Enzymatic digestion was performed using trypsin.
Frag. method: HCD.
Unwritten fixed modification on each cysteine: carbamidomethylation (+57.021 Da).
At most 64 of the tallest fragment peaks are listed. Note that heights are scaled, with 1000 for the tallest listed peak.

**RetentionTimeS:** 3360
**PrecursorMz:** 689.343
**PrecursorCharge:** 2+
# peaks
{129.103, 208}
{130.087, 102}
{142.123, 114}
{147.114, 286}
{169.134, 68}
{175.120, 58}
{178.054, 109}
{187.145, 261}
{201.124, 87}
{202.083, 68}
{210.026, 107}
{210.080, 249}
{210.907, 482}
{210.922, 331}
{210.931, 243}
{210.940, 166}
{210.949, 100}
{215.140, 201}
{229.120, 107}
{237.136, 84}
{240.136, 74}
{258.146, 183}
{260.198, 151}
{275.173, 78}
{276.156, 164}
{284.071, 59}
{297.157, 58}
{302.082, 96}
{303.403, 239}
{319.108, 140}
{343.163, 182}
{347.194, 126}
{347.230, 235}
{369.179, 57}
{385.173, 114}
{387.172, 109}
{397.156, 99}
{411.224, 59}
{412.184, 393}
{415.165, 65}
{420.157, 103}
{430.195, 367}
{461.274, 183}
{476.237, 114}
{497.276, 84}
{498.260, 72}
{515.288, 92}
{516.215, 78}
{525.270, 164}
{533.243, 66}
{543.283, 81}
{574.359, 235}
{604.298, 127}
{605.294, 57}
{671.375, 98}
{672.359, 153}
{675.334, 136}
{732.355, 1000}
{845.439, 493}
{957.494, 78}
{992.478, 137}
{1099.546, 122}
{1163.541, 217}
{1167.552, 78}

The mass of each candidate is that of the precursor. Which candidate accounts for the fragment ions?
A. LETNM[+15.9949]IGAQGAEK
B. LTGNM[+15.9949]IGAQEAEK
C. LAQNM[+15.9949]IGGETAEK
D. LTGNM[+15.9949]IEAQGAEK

Chosen: B (LTGNM[+15.9949]IGAQEAEK). Matched b and y ions stand at 3 for A, 12 for B, 4 for C and 9 for D.

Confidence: confident
Annotated peaks: y1 at 147.11; y2 at 276.16; y3 at 347.19; y4 at 476.24; y5 at 604.30; y6 at 675.33; y7 at 732.36; y8 at 845.44; y9 at 992.48; y11 at 1163.54; b2 at 215.14; b5 at 533.24; y1-H2O at 129.10; y1-NH3 at 130.09; y2-H2O at 258.15; y11-CH4SO at 1099.55; b4-NH3 at 369.18; b5-NH3 at 516.22; a2 at 187.15; GNM[+15.9949] internal at 319.11; TGNM[+15.9949] internal at 420.16